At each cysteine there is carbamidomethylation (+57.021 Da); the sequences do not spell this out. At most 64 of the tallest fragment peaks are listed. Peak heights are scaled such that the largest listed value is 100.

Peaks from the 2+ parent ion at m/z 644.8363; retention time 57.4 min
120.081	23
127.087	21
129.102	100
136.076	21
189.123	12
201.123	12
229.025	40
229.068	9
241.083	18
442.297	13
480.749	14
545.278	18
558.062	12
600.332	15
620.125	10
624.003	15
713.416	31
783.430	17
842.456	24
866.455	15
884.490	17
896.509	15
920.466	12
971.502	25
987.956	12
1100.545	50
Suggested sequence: KASAELIEEEVA
Confidence: probable
Other possibilities: none in contention
Modified residues: none
Chemical formula: C55H93N13O22
Precursor mass error: +1.7 ppm
Share of listed intensity explained: 27%
Bond coverage: 5 of 11
Protein match: Histidine--tRNA ligase, cytoplasmic (HARS1, P12081)
Neutral mass: 1287.658 Da
Order not shown by the fragments: K1-L6, V11-A12
Explained peaks:
* 1100.545 = b(10)
* 713.416 = b(7)
* 971.502 = b(9)
* 842.456 = b(8)
* 600.332 = b(6)
* 189.123 = y(2)

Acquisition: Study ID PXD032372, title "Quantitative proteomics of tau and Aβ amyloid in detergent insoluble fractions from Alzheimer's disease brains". The sample analysed here came from Homo sapiens. Conditions of this sample: material: frontal cortex; clinical group: Alzheimer's disease. Proteolytic enzyme: Lys-N. The spectra come from Orbitrap Eclipse, and fragmentation was by HCD.